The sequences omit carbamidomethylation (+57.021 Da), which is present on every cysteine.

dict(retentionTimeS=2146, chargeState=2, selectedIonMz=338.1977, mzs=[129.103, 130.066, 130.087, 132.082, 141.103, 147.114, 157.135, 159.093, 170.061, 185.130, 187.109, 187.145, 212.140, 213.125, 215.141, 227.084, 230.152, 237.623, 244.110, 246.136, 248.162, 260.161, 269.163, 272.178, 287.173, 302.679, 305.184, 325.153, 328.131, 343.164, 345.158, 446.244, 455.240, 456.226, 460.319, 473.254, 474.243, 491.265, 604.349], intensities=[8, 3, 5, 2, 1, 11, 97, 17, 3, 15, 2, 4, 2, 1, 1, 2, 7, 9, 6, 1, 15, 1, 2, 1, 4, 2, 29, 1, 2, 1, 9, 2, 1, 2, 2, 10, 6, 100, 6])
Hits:
1. AIWGTK (confident)
Calculated monoisotopic mass: 674.3752 Da
Error: +8.4 ppm
Matched intensity: 91%
Bond coverage: 5 of 5
Taxon: Homo sapiens
Neutral mass: 674.381 Da
Order taken from the database: none
Interpreted peaks: 147.114 y1; 248.162 y2; 305.184 y3; 491.265 y4; 246.136 y4^2+; 604.349 y5; 302.679 y5^2+; 185.130 b2; 129.103 y1-H2O; 130.087 y1-NH3; 230.152 y2-H2O; 287.173 y3-H2O; 473.254 y4-H2O; 474.243 y4-NH3; 237.623 y4-NH3^2+; 157.135 a2; 244.110 int WG; 345.158 int WGT; 159.093 imm. W

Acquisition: This sample is of Homo sapiens origin. Peptides were generated by digestion with trypsin. Fragmentation by HCD.